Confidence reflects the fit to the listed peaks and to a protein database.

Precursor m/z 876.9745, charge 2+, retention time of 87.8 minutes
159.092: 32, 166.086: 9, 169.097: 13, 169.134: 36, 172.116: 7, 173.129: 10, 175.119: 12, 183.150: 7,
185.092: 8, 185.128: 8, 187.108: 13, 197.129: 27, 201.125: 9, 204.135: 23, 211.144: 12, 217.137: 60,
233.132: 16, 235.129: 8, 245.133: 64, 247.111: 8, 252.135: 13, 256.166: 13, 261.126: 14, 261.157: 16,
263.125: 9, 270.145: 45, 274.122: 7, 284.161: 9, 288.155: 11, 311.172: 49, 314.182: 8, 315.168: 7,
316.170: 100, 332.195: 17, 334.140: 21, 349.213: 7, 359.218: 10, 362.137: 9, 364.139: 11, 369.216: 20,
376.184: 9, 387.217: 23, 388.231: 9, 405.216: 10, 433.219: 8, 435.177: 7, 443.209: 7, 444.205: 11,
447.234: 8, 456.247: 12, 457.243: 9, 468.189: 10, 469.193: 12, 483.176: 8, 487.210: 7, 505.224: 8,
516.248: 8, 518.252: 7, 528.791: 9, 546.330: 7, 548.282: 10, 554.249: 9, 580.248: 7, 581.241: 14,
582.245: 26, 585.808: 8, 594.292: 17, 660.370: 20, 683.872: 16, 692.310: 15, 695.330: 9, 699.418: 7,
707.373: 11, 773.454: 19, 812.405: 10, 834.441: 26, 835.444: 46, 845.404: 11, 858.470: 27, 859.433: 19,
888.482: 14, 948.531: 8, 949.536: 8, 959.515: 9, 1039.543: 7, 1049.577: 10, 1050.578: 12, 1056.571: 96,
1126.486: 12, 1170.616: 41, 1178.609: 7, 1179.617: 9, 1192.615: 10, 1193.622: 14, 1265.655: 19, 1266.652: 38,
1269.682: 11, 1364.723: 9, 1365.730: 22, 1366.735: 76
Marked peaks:
mz,ion
204.135,y2
332.195,y3
546.330,y5
660.370,y6
773.454,y7
888.482,y8
959.515,y9
1056.571,y10
528.791,y10²⁺
1170.616,y11
585.808,y11²⁺
1269.682,y12
1366.735,y13
683.872,y13²⁺
245.133,b2
316.170,b3
187.108,y2-NH3
314.182,y3-H2O
315.168,y3-NH3
1039.543,y10-NH3
217.137,a2
256.166,int. LAA
311.172,int. PVN
457.243,int. NTIQ
594.292,int. PVNPAD
Ranking: {"MLAAPVNPADINTIQGK": "99%"}
PTMs: none
Molecular formula: C76H129N21O24S
Precursor mass error: +6.0 ppm
Cleavages seen: 13 of 16
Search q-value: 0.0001
Species: Bombyx mori
Residues the ladder does not order: M1-L2, T13-I14, G16-K17

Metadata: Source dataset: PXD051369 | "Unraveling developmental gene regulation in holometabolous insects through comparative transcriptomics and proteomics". Taxonomy: Bombyx mori. Sample details: material: whole animal; time: pupa, day 3 post-pupation; stage: pupa. The digesting enzyme was trypsin. Note that the data were acquired on Orbitrap Exploris 480 with HCD fragmentation.